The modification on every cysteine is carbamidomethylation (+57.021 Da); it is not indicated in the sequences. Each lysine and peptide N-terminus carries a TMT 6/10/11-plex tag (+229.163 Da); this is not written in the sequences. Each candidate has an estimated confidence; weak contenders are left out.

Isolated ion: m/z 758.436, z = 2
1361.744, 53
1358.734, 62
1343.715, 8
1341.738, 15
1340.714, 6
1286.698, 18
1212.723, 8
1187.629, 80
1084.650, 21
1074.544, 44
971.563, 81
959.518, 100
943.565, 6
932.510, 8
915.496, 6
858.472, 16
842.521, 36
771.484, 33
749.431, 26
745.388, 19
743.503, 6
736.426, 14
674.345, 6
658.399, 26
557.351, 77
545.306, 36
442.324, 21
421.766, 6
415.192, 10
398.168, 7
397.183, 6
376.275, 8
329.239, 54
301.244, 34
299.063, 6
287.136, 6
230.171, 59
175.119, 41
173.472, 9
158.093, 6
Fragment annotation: 158.093: y1-NH3, 175.119: y1, 230.171: whole tag, 287.136: y2-NH3, 301.244: a1, 329.239: b1, 415.192: y3-NH3, 442.324: b2, 545.306: y4, 557.351: b3, 658.399: b4, 674.345: y5, 745.388: y6, 749.431: precursor-H2O++, 771.484: b5, 842.521: b6, 858.472: y7, 943.565: a7, 959.518: y8, 971.563: b7, 1074.544: y9, 1084.650: b8, 1187.629: y10
Sequence: VLDTLAEIQER
Posterior probability: 99%
PTMs: only the fixed ones
Formula: C63[13C]4H115N16[15N]O22
Theoretical neutral mass: 1514.8507 Da
Cleavages seen: 9 of 10
Protein match: Uncharacterized protein (CHLRE_13g588550v5, A8HUY7)
Position in protein: 208-218
Species: Chlamydomonas reinhardtii
Neutral mass: 1514.857 Da
Stretches of unproven order: Q9-E10

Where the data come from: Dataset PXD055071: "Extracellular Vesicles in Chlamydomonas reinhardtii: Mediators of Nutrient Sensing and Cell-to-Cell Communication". Biological source: Chlamydomonas reinhardtii. Conditions of this sample: material: extracellular vesicles from culture medium. The proteins underwent trypsin digestion. Tandem mass spectra were obtained on Orbitrap Fusion by means of HCD fragmentation.